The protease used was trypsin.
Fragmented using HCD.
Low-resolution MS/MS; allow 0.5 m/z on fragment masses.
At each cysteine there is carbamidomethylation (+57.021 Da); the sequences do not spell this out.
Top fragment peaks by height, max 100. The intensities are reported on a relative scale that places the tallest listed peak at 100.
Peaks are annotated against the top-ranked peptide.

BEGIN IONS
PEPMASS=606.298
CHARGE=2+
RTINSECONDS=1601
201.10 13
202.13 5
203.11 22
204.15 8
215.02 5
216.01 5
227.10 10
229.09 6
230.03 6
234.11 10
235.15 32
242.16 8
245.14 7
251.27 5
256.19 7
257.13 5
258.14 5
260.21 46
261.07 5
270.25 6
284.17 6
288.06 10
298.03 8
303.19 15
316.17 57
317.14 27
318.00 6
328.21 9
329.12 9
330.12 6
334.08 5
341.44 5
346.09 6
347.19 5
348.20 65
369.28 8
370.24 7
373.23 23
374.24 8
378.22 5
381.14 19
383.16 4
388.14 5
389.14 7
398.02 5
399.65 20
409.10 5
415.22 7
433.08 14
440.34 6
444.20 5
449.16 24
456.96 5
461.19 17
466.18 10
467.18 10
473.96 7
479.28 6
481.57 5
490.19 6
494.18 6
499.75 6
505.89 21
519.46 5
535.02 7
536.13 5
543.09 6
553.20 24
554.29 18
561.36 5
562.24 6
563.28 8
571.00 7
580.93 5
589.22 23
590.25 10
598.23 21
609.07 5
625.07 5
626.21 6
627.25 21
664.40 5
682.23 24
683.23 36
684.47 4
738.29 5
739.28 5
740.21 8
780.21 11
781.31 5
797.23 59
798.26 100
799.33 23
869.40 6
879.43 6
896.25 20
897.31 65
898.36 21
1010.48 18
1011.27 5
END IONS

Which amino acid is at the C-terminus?
That is arginine (R).

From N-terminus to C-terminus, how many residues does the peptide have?
Residues: 10.

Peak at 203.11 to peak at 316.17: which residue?
Gap 113.06: leucine or isoleucine (L/I), residue mass 113.08.

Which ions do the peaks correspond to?
203.11: b2
288.06: a3
298.03: b3-H2O
303.19: y2
316.17: b3
415.22: b4
449.16: y3-NH3 or y7^2+
466.18: y3
553.20: y4
682.23: y5
780.21: y6-NH3
781.31: y6-NH3 M+1
797.23: y6
896.25: y7

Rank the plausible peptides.
SDLVDESYKR (0.99)